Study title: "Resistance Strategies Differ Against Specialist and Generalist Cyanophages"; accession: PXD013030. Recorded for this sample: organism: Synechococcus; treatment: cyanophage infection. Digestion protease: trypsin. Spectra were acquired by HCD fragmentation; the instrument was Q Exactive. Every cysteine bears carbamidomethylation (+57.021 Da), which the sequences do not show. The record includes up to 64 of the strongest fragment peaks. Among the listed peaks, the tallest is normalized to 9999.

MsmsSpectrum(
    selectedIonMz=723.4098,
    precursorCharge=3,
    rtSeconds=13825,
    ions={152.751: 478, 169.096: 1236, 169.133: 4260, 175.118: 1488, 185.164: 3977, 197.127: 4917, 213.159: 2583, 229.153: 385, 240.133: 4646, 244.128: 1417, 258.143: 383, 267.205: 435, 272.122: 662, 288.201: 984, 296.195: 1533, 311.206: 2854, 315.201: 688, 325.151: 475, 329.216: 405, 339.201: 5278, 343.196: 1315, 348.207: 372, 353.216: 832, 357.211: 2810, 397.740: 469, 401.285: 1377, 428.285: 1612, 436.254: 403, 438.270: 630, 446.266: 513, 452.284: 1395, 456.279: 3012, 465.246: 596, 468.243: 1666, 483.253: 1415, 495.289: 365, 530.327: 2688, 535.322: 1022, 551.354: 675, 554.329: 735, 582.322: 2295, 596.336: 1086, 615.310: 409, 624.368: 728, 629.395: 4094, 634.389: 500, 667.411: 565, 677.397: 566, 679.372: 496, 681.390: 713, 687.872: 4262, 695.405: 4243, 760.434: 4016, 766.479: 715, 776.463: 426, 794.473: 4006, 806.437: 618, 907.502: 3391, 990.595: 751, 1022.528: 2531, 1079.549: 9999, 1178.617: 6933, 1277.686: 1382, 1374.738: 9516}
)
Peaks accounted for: y1 +R at 175.118; y2 +L at 288.201; y3 +L at 401.285; y4 +E at 530.327; y5 +V at 629.395; y5^2 at 315.201; y6 +M at 760.434; y7 +F at 907.502; y8 +D at 1022.528; y9 +G at 1079.549; y10 +V at 1178.617; y11 +V at 1277.686; y12 +P at 1374.738; y12^2 at 687.872; b2 +IV at 213.159; b4 +SG at 357.211; b5 +V at 456.279; b7 +PA at 624.368; b8 +A at 695.405; b9 +V at 794.473; b11 +PV at 990.595; b4-H2O at 339.201; b5-H2O at 438.270; b6-H2O at 535.322; b8-H2O at 677.397; b9-H2O at 776.463; a2 at 185.164; a4 at 329.216; a5 at 428.285; a8 at 667.411; a9 at 766.479; internal PA at 169.096; internal VP-CO at 169.133; internal VP at 197.127; internal PAA at 240.133; internal VSG at 244.128; internal VGD at 272.122; internal VPV at 296.195; internal VSGV at 343.196; internal PVVG at 353.216; internal PAAVP at 436.254; internal PVVGD at 468.243; internal PVVGDF at 615.310
Call: IVSGVPAAVPVVGDFMVELLR
Estimated confidence: 99%
Other candidates: n/a
Modifications: none
Chemical formula: C100H166N24O27S
Monoisotopic mass: 2167.2075 Da
Explained intensity: 86%
Cleavages seen: 17 of 20
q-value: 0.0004
Precursor neutral mass: 2167.208 Da